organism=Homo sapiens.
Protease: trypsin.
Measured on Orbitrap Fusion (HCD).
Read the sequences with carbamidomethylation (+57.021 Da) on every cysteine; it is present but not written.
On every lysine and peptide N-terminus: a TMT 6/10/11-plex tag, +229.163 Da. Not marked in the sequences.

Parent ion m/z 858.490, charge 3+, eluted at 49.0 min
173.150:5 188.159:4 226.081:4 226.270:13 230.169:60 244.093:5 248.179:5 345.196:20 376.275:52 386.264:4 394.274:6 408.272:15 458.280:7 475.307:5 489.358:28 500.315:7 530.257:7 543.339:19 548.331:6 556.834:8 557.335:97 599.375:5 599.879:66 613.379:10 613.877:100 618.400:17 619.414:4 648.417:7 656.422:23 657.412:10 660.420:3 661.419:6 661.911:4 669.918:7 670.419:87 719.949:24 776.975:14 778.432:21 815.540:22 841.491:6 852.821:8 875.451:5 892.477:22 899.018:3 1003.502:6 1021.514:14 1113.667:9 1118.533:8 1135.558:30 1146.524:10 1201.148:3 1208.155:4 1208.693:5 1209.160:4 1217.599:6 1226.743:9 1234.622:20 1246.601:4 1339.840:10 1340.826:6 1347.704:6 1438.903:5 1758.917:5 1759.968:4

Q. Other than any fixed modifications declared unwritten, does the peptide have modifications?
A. No, none to report.

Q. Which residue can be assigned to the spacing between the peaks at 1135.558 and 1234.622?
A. The interval measures 99.064 and matches valine (V), residue mass 99.068.

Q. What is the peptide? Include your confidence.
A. DLKPSNLLVNENCELK [0.99]

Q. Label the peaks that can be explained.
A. b7 2+ 613.877; b6 2+ 557.335; b8 2+ 670.419; intact tag 230.169; y1 376.275; y7 1135.558; y2 489.358; b9 2+ 719.949; y5 892.477; b3 815.540; y4 778.432; b1 345.196; y8 1234.622; y3 618.400; b3 2+ 408.272; b10 2+ 776.975; y6 1021.514; b8 1339.840; b7 1226.743; b6 1113.667; p-NH3 3+ 852.821; y7-NH3 1118.533; b5 2+ 500.315; b2 458.280; b11 2+ 841.491; b8-H2O 2+ 661.419; y6-H2O 1003.502; y9 1347.704; b6-H2O 2+ 548.331; y8-NH3 1217.599; y13 1758.917; y5-NH3 875.451; internal NE 244.093; b9 1438.903; b8-NH3 2+ 661.911; internal NE-H2O 226.081

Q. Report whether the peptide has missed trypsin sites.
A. Count: 0.